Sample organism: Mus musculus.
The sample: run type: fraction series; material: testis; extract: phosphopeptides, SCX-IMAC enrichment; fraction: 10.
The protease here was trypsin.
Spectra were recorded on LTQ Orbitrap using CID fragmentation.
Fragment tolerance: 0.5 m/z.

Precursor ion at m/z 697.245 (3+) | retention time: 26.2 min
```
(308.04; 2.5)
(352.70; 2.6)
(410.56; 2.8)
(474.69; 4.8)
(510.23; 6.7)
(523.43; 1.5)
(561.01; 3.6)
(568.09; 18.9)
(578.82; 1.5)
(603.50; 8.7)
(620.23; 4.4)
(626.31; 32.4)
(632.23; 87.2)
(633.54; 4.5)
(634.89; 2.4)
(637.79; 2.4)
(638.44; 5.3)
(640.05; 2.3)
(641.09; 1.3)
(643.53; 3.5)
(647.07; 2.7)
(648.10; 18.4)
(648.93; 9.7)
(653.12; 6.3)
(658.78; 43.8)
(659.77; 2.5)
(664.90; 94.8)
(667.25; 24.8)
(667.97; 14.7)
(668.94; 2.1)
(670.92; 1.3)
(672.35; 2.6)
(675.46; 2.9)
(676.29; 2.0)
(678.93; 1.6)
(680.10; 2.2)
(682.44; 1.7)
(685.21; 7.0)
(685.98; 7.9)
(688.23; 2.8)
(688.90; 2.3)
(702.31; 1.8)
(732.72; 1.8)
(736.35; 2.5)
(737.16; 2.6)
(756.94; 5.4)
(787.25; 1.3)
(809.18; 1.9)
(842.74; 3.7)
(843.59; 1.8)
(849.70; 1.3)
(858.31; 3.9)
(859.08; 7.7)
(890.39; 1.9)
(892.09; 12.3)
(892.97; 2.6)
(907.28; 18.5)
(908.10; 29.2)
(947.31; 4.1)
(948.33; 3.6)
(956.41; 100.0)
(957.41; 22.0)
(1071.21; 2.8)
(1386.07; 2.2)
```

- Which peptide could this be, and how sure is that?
  1) YREVRDEADAQS(ph)S(ph)DEC(cam) - 99%

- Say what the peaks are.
  308.04: y(2); 352.70: b(5)++; 474.69: b(7)++; 510.23: b(8)++; 568.09: b(9)++; 603.50: b(10)++; 658.78: b(11)-H2O++ or b(11)-NH3++; 664.90: parent-H3PO4+++; 667.25: b(11)++; 756.94: y(5); 787.25: y(6)-H3PO4; 842.74: b(14)-H3PO4++; 858.31: y(7)-H3PO4; 892.09: b(14)++; 907.28: b(15)-H3PO4++; 956.41: b(15)++ or y(7); 1071.21: y(8)

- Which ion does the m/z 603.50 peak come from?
  The signal at m/z 603.50 corresponds to b(10)++, namely the first 10 residues (YREVRDEADA), charge 2+.